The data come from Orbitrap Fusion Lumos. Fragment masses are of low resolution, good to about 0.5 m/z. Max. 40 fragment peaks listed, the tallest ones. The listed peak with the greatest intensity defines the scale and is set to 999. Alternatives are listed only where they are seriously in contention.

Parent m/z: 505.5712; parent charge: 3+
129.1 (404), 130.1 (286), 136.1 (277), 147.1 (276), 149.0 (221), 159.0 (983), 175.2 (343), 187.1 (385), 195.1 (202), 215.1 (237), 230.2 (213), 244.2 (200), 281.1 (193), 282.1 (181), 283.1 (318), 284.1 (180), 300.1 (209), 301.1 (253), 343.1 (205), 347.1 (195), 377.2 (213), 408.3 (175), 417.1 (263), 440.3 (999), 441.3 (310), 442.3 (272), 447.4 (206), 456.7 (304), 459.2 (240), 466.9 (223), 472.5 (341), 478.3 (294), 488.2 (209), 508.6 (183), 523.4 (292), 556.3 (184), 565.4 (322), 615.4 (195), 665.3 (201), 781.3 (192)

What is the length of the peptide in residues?
The peptide has 14 residues.

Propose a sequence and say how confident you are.
SVTPDSLGHT(ph)PPAR (prob. 95%)

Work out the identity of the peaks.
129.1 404 n/a
130.1 286 n/a
136.1 277 n/a
147.1 276 n/a
149.0 221 n/a
159.0 983 a2
175.2 343 y1
187.1 385 b2
195.1 202 n/a
215.1 237 n/a
230.2 213 n/a
244.2 200 n/a
281.1 193 n/a
282.1 181 n/a
283.1 318 n/a
284.1 180 n/a
300.1 209 n/a
301.1 253 n/a
343.1 205 y3
347.1 195 n/a
377.2 213 n/a
408.3 175 y7++
417.1 263 n/a
440.3 999 y4
441.3 310 y4 iso1
442.3 272 n/a
447.4 206 n/a
456.7 304 n/a
459.2 240 n/a
466.9 223 n/a
472.5 341 n/a
478.3 294 n/a
488.2 209 n/a
508.6 183 y9++
523.4 292 y5-H3PO4
556.3 184 n/a
565.4 322 y11-H3PO4++ or y10++
615.4 195 n/a
665.3 201 n/a
781.3 192 n/a

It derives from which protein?
Insulin receptor substrate 1 (Irs1, P35569), residues 439 to 452.

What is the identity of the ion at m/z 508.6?
The identity of the m/z 508.6 peak is y9++: the last 9 residues (SLGHTPPAR), charge 2+.

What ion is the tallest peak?
m/z 440.3 = y4; the last 4 residues (PPAR), charge 1+.